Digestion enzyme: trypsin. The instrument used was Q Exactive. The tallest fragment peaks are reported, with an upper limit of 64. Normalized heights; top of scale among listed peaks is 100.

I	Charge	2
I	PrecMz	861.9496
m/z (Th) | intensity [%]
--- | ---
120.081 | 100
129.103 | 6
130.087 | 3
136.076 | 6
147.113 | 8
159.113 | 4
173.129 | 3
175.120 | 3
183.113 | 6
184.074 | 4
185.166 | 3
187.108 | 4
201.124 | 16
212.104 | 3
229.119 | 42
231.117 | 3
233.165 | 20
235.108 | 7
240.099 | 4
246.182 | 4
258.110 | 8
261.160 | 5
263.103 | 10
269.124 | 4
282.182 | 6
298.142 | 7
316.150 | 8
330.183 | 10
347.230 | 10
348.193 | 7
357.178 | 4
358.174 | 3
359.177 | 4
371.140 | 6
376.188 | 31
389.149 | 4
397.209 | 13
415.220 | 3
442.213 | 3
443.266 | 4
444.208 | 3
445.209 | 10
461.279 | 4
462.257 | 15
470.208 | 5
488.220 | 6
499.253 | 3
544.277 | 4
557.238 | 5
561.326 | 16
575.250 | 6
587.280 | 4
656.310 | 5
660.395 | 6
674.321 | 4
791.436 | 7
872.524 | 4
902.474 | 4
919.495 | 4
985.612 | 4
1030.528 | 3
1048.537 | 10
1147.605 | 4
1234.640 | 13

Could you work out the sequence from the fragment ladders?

The neutral mass is 1721.885 Da for the 2+ precursor at m/z 861.9496.

From the C-terminus, the y series, with water plus one proton (19.018) as its origin:
y1 147.113: +128.095 = K
y2 246.182: +99.069 = V
y3 347.230: +101.048 = T
y4 462.257: +115.027 = D
y5 561.326: +99.069 = V
y6 660.395: +99.069 = V
y7 791.436: +131.041 = M
y8 919.495: +128.059 = Q
y9 1048.537: +129.042 = E
y10 1147.605: +99.068 = V
y11 1234.640: +87.035 = S
MH+ minus the last y ion: 488.25 = residues left unassigned

b series | from N-terminus | start H+ (1.007):
b2 229.119: +228.112 = a gap that fits D + L/I, or E + V, or M + P (order open)
b3 376.188: +147.069 = F

b 376.188 plus y 1234.640 differs from the neutral mass plus two protons by 113.07 = L/I

From these steps alone: (228.112 Da)FLSVEQMVVDTVK. Read L as L or I.

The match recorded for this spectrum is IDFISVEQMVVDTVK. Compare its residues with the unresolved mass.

- ID: calculated 228.111, observed 228.112
Whole peptide: calculated 1721.891 Da, measured 1721.885.

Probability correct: 0.99
Annotated peaks: 120.081 = imm. F, 229.119 = b2, 376.188 = b3, 233.165 = internal FI-CO, 561.326 = y5, 201.124 = a2, 462.257 = y4, 1234.640 = y11, 263.103 = internal DF, 1048.537 = y9, 330.183 = internal MVV, 347.230 = y3, 316.150 = internal SVE, 147.113 = y1, 258.110 = internal EQ, 348.193 = a3, 298.142 = internal SVE-H2O, 235.108 = internal DF-CO, 791.436 = y7, 371.140 = internal EQM-H2O, 488.220 = internal VEQM, 660.395 = y6, 129.103 = y1-H2O, 261.160 = internal FI, 159.113 = internal SV-CO, 240.099 = internal EQ-H2O, 246.182 = y2, 357.178 = internal VEQ, 902.474 = y8-NH3, 187.108 = internal SV, 919.495 = y8, 1147.605 = y10, 389.149 = internal EQM, 359.177 = internal QMV, 1030.528 = y9-H2O, 130.087 = y1-NH3, 231.117 = internal MV, 358.174 = b3-H2O, 415.220 = internal VVDT, 444.208 = internal SVEQ